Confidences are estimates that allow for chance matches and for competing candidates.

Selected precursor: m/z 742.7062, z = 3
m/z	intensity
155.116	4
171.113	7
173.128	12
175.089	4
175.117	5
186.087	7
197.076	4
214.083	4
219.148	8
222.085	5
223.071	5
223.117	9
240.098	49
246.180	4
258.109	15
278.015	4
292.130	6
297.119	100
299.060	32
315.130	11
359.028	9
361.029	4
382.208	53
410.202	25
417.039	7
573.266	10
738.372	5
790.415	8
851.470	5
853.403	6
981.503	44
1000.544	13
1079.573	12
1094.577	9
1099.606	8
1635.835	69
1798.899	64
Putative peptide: EQGLYGAGQDLLKDSFSGNVK, 90%
PTMs: none
Elemental formula: C97H152N26O34
Order taken from the database: E1-Q2, G6-L11, S15-N19, V20-K21
Interpreted peaks:
155.116	4	?
171.113	7	int(GL)
173.128	12	?
175.089	4	?
175.117	5	?
186.087	7	int(QG)
197.076	4	?
214.083	4	?
219.148	8	?
222.085	5	?
223.071	5	?
223.117	9	?
240.098	49	b2-18
246.180	4	y2
258.109	15	b2
278.015	4	?
292.130	6	int(YGA)
297.119	100	b3-18
299.060	32	?
315.130	11	b3
359.028	9	?
361.029	4	?
382.208	53	?
410.202	25	b4-18
417.039	7	?
573.266	10	b5-18
738.372	5	y7
790.415	8	?
851.470	5	?
853.403	6	y8
981.503	44	y9
1000.544	13	?
1079.573	12	?
1094.577	9	y10
1099.606	8	?
1635.835	69	y16
1798.899	64	y17

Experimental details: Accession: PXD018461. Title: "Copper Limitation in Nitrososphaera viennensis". The analysed material came from Nitrososphaera viennensis EN76. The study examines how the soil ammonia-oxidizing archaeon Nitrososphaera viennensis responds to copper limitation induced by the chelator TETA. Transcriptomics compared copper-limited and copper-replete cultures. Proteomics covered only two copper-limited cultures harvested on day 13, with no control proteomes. Sample conditions: strain: EN76; material: cells; treatment: copper limitation (TETA chelator); time: 13 days; extract: TRIzol protein extract. The protease used was trypsin. The measurements were made on Q Exactive Plus. Fragment peaks have been charge-reduced to 1+ wherever their charge could be determined.